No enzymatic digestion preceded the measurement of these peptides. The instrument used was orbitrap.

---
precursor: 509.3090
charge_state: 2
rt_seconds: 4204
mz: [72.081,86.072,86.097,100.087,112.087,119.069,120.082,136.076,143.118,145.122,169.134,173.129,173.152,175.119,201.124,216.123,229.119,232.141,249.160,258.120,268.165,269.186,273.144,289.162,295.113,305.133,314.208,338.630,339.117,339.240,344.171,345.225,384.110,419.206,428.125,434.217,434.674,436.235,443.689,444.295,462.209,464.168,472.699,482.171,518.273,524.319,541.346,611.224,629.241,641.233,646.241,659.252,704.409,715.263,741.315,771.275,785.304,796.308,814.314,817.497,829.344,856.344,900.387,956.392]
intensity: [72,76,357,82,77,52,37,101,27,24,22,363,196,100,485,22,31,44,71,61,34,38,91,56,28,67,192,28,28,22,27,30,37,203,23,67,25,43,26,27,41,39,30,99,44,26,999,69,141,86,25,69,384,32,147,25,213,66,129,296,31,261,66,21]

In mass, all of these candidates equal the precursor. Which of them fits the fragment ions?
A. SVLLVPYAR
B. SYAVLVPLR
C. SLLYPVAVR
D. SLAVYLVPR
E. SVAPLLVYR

The answer is C. Matches (b and y ions) = 1 for A, 1 for B, 8 for C, 3 for D and 1 for E.

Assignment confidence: 99%
Marked peaks: 541.346 is y5, 201.124 is b2, 704.409 is y6, 173.129 is a2, 86.097 is immonium L/I, 817.497 is y7, 314.208 is b3, 136.076 is immonium Y, 175.119 is y1, 112.087 is immonium R-NH3, 72.081 is immonium V, 268.165 is int PVA, 345.225 is y3, 444.295 is y4, 524.319 is y5-NH3